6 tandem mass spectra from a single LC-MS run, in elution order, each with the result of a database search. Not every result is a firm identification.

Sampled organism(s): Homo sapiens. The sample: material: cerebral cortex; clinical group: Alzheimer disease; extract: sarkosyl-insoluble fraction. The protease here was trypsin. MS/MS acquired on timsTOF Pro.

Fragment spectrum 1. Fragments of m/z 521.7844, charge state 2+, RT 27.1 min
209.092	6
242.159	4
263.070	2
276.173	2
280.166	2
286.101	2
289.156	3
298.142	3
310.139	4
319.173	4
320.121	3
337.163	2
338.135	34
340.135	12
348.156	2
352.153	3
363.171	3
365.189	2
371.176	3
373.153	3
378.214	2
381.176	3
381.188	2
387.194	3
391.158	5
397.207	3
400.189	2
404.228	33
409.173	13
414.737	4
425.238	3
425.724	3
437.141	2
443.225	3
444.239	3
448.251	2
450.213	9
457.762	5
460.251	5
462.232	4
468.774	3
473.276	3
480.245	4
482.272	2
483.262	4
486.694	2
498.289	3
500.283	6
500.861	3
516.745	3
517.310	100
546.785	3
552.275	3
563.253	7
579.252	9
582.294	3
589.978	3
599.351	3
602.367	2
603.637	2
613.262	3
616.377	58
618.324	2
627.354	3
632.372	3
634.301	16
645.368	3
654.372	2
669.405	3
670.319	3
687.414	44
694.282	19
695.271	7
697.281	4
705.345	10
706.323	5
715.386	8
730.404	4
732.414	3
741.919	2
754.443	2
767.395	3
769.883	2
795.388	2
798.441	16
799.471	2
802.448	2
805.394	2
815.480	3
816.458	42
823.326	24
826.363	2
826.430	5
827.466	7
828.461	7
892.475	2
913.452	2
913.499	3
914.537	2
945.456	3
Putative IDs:
1. EPEAVLQTR [99%]
Share of listed intensity explained: 53%; Order not shown by the fragments: T8-R9
Peak identities: 404.228: y3 +QTR, 517.310: y4 +L, 616.377: y5 +V, 687.414: y6 +A, 816.458: y7 +E, 913.499: y8 +P, 767.395: b7, 387.194: y3-NH3, 500.283: y4-NH3, 599.351: y5-NH3, 669.405: y6-H2O, 798.441: y7-H2O, 448.251: y8-H2O++, 209.092: b2-H2O, 338.135: b3-H2O, 409.173: b4-H2O, 298.142: internal-PEA, 397.207: internal-PEAV

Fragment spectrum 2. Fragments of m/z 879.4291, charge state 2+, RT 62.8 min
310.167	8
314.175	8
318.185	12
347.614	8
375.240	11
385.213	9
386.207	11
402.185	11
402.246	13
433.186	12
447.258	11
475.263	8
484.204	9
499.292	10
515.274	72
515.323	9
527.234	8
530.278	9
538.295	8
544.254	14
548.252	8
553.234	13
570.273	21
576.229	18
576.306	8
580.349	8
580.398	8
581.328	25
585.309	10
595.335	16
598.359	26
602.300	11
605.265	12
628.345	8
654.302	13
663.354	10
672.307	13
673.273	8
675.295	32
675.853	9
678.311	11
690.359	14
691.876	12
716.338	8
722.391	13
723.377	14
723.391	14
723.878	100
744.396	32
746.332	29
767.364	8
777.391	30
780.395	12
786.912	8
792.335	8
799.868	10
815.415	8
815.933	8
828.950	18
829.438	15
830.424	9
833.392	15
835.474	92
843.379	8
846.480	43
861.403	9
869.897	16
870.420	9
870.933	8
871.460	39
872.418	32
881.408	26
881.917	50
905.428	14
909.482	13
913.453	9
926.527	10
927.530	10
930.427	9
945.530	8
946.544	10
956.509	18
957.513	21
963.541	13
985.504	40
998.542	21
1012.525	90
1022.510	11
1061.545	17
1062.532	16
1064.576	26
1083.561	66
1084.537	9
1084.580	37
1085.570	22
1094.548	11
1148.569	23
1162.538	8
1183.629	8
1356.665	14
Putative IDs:
1. AAMQC[Propionamide]VAPSIAEPGWR [80%]
Peak identities: 515.274: y4, 1012.525: y9, 1083.561: y10 +A, 1356.665: y12 +C[Propionamide]V, 402.185: b4, 576.229: b5 +C[Propionamide], 675.295: b6 +V, 746.332: b7 +A, 843.379: b8 +P, 930.427: b9 +S, 799.868: y14-NH3++, 870.420: prec-H2O++

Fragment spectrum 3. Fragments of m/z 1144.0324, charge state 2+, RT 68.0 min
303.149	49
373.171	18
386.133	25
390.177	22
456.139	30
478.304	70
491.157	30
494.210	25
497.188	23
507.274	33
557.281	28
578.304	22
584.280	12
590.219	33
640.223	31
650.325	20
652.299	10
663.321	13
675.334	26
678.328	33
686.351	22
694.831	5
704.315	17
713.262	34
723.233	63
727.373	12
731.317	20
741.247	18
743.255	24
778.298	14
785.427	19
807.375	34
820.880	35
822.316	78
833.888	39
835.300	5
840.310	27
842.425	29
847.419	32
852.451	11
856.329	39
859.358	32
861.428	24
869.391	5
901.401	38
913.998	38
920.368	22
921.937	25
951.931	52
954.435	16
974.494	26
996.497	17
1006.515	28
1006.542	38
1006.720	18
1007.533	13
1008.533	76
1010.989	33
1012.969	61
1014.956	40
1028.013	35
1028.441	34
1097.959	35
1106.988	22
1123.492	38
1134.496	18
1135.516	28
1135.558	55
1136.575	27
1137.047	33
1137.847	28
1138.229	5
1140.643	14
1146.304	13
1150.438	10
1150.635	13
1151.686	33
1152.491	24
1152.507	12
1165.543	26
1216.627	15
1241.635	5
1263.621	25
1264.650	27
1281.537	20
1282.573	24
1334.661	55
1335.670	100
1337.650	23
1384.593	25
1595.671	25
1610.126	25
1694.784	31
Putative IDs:
1. N[Deamidated]GSC[Propionamide]GVSYIAQEPGNYEVSIK [85%]
Share of listed intensity explained: 16%; Order not shown by the fragments: N1-G5, S7-Y8, P13-G14, N15-K21
Peak identities: 852.451: y7, 1006.515: y9 +PG, 1135.558: y10 +E, 1263.621: y11 +Q, 1334.661: y12 +A, 491.157: b5, 590.219: b6 +V, 840.310: b8 +SY, 1152.491: b11 +IAQ, 1281.537: b12 +E, 822.316: b8-H2O, 1134.496: b11-H2O, 1135.516: prec-NH3++

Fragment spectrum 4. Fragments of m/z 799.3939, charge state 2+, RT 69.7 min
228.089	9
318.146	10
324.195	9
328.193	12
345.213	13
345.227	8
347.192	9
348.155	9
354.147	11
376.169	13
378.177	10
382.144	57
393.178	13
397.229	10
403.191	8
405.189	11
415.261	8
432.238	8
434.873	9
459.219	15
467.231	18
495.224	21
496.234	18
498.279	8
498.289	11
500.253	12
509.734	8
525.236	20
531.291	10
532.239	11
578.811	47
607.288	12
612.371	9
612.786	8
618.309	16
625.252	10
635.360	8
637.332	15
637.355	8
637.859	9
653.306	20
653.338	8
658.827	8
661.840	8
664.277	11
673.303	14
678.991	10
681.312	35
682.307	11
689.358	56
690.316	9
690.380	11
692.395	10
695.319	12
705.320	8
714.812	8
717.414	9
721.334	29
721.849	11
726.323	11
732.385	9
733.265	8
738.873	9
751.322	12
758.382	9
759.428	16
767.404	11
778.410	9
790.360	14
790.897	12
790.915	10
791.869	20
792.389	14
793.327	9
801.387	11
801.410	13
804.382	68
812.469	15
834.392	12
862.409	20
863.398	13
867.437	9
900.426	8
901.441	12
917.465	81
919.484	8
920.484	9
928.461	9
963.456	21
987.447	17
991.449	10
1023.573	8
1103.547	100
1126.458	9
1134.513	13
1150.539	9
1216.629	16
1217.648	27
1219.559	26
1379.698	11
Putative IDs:
1. AM[Oxidation]YIWIDGTGEGLR [99%]
Share of listed intensity explained: 34%; Order not shown by the fragments: A1-M2, G8-T9, G10-E11, G12-R14
Peak identities: 345.227: y3 +GLR, 531.291: y5 +GE, 689.358: y7 +GT, 804.382: y8 +D, 917.465: y9 +I, 1103.547: y10 +W, 1216.629: y11 +I, 1379.698: y12 +Y, 382.144: b3 +AM[Oxidation]Y, 495.224: b4 +I, 681.312: b5 +W, 328.193: y3-NH3, 900.426: y9-NH3, 318.146: b3-CH4SO, 354.147: a3, 467.231: a4

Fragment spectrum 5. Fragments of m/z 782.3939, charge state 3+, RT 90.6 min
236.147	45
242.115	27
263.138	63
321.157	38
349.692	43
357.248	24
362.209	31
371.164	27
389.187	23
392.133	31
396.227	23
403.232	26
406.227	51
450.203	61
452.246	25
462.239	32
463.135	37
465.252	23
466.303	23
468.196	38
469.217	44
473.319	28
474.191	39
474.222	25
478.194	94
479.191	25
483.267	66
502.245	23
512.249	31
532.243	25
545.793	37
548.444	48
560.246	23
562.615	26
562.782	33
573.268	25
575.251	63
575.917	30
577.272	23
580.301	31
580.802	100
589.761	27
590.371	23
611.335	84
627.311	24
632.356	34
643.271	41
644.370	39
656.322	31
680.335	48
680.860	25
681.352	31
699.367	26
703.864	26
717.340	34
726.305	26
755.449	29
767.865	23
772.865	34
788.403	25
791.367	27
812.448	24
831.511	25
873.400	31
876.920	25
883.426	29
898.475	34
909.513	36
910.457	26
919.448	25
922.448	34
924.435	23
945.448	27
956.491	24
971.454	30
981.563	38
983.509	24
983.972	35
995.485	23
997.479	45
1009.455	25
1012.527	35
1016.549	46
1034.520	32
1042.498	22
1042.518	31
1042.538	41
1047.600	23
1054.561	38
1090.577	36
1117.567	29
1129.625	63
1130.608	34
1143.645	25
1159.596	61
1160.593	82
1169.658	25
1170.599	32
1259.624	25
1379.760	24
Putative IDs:
1. VYVFSQDFTVFGGSLSGAHAQK [90%]
Share of listed intensity explained: 19%; Order not shown by the fragments: V1-Y2, F4-V10, L15-S16, G17-A18, H19-K22
Peak identities: 483.267: y4, 611.335: y6 +GA, 406.227: y8++ +LS, 898.475: y9 +S, 1012.527: y11 +GG, 1159.596: y12 +F, 580.301: y12++, 263.138: b2 +VY, 362.209: b3 +V, 680.335: y7-H2O, 995.485: y11-NH3, 910.457: y18-NH3++, 983.972: y19-NH3++, 1160.593: y12 iso1

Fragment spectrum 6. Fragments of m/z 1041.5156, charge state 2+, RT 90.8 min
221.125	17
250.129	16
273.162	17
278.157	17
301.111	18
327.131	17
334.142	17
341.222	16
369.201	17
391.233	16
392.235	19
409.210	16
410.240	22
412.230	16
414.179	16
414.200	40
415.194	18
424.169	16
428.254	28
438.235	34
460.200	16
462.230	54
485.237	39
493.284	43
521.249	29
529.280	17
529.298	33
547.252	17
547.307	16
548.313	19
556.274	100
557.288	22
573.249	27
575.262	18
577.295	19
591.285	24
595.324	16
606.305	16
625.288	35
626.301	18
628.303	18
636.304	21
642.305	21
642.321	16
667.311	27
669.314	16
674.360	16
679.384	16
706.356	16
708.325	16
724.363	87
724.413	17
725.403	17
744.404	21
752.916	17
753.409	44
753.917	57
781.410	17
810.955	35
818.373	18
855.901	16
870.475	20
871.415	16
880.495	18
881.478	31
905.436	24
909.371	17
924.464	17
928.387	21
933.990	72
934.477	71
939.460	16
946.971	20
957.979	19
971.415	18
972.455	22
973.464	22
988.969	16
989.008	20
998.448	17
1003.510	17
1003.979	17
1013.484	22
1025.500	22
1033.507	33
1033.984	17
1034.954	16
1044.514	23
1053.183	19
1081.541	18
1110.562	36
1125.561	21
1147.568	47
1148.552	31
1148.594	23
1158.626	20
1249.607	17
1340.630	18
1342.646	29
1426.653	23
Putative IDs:
1. N[Deamidated]GQLAASVETAGDSELFLMK [50%]
Peak identities: 278.157: y2 +MK, 391.233: y3 +L, 1110.562: y10, 606.305: y11++ +T, 1340.630: y12 +E, 301.111: b3 +N[Deamidated]GQ, 414.200: b4 +L, 485.237: b5 +A, 556.274: b6 +A, 871.415: b9 +SVE, 972.455: b10 +T, 946.971: y18-NH3++, 625.288: b7-H2O, 724.363: b8-H2O, 1025.500: b11-H2O, 973.464: b10 iso1